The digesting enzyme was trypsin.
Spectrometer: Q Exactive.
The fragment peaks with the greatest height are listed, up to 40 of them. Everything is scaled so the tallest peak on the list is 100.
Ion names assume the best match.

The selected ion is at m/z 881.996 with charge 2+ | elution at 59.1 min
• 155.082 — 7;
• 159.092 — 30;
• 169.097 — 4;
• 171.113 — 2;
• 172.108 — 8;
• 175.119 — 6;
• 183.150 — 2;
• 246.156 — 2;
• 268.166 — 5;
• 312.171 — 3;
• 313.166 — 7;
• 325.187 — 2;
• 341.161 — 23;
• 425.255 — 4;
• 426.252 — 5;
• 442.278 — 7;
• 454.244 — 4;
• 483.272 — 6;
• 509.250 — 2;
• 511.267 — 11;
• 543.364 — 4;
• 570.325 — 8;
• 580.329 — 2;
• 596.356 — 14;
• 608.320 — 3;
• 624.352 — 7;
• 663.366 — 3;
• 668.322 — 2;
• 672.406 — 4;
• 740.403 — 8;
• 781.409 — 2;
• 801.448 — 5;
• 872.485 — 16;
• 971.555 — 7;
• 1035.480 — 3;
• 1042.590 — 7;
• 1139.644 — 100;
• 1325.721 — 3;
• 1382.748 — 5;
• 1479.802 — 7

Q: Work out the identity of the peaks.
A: 175.119 y(1) +R, 246.156 y(2) +A, 543.364 y(5) +AII, 672.406 y(6) +E, 801.448 y(7) +E, 872.485 y(8) +A, 971.555 y(9) +V, 1042.590 y(10) +A, 1139.644 y(11) +P, 570.325 y(11)^2, 1325.721 y(12) +W, 663.366 y(12)^2, 1382.748 y(13) +G, 1479.802 y(14) +P, 740.403 y(14)^2, 171.113 b(2) +LG, 624.352 b(6), 596.356 a(6), 155.082 int. PG, 169.097 int. PA, 268.166 int. GLP, 325.187 int. GLPG, 341.161 int. PGW, 454.244 int. LPGW, 509.250 int. PGWPA, 608.320 int. PGWPAV, 159.092 imm W

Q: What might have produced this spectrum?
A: LGLPGWPAVAEEAIIAR, probability 99%